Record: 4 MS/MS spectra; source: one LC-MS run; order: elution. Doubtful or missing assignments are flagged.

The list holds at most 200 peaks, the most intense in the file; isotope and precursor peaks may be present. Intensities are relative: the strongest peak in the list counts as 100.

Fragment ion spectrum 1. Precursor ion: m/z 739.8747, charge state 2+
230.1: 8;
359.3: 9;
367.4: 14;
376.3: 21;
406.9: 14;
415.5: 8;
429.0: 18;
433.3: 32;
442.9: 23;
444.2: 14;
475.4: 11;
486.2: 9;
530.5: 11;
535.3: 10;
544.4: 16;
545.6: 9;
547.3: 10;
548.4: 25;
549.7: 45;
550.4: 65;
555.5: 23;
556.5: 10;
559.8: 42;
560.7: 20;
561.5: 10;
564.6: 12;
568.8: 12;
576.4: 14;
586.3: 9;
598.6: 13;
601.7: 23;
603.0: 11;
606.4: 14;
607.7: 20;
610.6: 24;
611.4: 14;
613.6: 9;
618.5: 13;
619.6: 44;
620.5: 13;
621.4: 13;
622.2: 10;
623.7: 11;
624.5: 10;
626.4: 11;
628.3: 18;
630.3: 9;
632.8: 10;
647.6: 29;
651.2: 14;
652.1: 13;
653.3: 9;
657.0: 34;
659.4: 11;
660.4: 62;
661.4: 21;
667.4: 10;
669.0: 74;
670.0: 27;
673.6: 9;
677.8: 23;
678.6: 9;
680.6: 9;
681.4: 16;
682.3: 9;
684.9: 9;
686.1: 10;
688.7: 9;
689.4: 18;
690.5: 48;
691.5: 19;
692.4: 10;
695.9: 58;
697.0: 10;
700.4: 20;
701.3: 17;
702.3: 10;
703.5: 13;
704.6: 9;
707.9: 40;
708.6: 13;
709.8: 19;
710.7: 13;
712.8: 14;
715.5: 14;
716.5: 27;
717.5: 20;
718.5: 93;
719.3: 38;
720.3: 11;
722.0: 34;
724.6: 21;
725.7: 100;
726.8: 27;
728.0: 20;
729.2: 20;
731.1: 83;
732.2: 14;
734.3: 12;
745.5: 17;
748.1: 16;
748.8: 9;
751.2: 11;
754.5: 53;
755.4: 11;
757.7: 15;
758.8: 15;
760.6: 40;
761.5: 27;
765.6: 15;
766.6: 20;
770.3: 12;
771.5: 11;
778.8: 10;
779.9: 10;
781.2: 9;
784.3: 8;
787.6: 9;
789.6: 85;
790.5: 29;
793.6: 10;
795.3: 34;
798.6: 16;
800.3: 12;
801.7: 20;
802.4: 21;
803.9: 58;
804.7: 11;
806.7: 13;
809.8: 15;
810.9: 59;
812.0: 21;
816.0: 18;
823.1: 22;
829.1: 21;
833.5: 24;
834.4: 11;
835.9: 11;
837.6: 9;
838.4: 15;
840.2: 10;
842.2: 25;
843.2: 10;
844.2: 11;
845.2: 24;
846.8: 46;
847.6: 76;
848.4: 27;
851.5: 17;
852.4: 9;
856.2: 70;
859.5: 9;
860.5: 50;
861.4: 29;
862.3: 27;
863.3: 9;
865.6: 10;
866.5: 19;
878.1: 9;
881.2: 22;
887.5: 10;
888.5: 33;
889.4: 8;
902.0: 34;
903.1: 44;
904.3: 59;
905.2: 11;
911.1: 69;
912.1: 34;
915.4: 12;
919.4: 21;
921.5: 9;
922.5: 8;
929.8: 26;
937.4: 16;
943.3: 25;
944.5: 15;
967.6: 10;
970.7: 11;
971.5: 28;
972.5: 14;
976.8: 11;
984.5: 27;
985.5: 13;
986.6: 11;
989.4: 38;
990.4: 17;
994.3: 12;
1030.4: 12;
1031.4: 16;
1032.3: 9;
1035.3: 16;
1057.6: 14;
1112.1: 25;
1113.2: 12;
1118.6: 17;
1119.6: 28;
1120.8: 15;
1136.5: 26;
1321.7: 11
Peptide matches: unassigned
Neutral mass: 1477.735 Da

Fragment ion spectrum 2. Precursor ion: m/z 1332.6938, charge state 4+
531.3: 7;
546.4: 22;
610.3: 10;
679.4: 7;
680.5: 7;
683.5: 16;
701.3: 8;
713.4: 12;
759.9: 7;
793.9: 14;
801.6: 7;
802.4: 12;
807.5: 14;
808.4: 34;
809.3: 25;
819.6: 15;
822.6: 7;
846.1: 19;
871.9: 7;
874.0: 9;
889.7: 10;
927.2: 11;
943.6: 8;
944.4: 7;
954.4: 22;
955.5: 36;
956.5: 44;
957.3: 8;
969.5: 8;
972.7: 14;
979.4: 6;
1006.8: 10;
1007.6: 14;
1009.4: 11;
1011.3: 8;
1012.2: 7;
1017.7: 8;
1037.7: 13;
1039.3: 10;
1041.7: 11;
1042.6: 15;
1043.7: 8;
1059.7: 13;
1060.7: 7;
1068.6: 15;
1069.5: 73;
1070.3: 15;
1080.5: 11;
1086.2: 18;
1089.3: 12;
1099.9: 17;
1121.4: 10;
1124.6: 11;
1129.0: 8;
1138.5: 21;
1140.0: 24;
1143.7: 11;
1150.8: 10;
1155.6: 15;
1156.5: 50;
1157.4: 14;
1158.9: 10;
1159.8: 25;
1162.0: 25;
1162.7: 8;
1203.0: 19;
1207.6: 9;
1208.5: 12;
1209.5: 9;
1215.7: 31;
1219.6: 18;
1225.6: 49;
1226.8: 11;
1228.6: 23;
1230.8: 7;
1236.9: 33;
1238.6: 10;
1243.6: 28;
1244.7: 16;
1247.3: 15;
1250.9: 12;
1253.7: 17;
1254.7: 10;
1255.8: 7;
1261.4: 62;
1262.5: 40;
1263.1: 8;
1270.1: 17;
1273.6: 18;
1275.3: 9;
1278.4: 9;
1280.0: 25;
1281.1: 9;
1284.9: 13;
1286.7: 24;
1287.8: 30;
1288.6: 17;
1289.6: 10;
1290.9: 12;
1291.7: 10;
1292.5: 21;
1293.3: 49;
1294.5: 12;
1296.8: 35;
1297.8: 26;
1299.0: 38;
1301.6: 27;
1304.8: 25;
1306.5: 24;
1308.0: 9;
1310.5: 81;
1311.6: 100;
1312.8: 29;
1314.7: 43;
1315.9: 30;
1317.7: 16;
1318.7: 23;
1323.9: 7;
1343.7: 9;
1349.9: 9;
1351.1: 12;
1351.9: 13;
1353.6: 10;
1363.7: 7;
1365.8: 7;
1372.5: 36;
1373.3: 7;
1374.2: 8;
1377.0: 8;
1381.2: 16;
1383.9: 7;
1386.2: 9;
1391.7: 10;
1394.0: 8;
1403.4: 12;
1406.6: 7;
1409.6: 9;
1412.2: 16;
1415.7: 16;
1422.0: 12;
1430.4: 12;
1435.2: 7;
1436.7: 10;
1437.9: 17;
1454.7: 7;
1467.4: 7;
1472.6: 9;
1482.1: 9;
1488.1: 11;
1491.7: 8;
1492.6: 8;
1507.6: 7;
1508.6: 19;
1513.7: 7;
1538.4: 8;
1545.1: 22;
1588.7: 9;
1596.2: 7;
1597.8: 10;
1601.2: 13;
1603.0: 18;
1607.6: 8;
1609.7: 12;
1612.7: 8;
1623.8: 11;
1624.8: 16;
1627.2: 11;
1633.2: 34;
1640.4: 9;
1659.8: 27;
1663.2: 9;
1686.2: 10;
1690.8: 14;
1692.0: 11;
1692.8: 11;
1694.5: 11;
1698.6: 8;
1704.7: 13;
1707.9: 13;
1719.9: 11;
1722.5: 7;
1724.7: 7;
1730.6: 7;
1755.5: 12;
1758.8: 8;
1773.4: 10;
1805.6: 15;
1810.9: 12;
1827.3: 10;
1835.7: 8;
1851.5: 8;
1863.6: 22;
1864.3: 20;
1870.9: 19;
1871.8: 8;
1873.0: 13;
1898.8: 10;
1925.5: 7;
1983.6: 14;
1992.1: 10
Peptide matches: unknown
Neutral mass: 5326.746 Da

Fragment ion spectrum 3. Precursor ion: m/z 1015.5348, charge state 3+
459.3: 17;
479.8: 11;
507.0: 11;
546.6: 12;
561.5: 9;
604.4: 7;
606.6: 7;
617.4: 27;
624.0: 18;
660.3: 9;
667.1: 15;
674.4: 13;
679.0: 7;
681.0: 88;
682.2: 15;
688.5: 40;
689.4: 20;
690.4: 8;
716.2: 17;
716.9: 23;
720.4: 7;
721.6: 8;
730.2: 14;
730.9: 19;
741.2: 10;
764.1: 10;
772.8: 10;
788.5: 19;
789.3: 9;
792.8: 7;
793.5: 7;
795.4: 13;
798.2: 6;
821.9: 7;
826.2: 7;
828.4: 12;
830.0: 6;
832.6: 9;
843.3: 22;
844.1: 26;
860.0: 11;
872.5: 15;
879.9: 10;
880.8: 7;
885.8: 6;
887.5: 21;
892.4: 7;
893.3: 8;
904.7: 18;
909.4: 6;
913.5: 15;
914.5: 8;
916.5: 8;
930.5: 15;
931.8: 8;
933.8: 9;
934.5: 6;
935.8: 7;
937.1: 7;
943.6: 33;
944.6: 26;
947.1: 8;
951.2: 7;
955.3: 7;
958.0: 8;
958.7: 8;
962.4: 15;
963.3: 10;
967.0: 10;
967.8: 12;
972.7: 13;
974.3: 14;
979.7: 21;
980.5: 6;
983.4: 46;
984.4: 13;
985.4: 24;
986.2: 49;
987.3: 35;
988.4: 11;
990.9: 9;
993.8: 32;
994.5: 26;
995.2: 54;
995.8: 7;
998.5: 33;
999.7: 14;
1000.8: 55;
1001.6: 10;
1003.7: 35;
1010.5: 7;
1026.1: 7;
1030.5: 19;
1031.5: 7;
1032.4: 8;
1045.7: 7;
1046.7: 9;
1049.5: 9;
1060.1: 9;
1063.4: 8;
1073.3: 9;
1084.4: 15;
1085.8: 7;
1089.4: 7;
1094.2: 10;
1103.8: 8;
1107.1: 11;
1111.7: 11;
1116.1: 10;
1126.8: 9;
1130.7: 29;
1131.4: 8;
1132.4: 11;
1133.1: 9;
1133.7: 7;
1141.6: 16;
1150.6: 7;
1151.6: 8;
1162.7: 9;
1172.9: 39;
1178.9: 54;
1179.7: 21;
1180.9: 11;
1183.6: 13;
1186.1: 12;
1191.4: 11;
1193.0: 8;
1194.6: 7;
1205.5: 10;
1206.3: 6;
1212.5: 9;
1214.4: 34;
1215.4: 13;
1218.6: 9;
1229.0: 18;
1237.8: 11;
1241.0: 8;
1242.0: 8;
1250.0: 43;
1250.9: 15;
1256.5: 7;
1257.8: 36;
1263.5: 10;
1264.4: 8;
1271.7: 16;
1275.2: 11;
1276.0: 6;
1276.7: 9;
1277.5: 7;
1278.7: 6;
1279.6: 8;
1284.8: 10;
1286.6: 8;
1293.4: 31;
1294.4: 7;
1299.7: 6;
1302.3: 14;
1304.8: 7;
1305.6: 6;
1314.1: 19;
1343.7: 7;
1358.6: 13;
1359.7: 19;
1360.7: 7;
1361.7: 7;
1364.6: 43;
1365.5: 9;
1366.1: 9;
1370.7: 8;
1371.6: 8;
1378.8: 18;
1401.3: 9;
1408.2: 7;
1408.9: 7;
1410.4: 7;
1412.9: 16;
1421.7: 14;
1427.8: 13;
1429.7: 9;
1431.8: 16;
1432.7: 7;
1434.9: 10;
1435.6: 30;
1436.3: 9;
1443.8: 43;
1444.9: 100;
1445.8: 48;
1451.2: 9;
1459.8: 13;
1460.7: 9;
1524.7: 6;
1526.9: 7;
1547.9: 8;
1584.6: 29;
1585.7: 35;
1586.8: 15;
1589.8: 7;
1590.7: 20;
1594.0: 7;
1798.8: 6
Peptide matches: no reliable match
Neutral mass: 3043.583 Da

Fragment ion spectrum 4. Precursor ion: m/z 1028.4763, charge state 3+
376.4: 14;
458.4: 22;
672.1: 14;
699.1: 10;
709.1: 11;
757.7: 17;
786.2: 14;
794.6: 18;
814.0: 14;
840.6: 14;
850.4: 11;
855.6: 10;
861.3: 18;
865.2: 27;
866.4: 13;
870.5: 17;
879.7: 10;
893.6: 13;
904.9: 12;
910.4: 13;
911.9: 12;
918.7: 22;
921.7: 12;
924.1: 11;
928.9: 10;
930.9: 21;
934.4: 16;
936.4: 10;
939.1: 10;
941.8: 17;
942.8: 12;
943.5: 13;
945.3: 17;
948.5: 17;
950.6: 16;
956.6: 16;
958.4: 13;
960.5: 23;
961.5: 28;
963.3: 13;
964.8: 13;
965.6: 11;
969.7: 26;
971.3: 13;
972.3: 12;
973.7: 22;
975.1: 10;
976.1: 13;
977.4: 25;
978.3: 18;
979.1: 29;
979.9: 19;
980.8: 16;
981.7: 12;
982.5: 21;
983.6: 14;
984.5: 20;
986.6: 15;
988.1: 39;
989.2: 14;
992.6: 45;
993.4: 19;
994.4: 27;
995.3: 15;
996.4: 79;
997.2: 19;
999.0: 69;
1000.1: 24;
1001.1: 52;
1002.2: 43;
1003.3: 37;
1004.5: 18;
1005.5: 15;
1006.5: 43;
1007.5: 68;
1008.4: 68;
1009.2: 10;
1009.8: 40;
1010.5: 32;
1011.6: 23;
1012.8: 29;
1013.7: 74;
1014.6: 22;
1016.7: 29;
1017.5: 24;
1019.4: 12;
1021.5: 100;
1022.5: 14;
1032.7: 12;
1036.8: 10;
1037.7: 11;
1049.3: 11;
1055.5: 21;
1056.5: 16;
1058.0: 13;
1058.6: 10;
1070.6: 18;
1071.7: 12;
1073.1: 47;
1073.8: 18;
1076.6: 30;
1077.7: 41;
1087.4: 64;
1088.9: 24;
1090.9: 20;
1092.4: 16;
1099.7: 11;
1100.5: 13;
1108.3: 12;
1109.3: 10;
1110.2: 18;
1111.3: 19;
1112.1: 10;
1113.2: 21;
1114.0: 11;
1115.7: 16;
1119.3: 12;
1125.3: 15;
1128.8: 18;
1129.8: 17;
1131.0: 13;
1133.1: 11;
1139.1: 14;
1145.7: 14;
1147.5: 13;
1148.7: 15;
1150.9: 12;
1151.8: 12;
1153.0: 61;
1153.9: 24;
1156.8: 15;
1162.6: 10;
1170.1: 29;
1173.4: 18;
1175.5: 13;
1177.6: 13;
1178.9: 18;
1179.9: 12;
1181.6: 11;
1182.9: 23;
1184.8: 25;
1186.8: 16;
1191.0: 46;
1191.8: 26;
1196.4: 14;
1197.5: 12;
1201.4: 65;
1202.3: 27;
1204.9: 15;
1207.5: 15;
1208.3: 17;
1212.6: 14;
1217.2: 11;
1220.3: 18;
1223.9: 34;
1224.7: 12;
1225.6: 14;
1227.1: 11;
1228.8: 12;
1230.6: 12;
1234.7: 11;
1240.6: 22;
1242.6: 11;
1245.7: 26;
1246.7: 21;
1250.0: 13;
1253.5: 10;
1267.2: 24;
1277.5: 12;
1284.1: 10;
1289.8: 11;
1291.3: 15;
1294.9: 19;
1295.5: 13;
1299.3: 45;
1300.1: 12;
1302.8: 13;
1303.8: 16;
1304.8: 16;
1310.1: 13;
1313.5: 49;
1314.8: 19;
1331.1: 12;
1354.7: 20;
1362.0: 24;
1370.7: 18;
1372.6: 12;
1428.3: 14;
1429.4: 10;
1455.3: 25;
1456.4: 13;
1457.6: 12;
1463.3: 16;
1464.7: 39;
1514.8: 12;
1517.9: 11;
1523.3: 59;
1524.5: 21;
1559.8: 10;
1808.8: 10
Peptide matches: none found
Neutral mass: 3082.407 Da

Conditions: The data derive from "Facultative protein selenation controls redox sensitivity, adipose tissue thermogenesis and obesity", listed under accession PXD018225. Organism(s): Mus musculus. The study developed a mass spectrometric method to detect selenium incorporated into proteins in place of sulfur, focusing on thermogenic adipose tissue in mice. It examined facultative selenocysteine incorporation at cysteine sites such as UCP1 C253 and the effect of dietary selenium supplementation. The digesting enzyme was trypsin. Instrument: LTQ Orbitrap Velos, CID. Expect fragment mass errors of up to 0.5 m/z.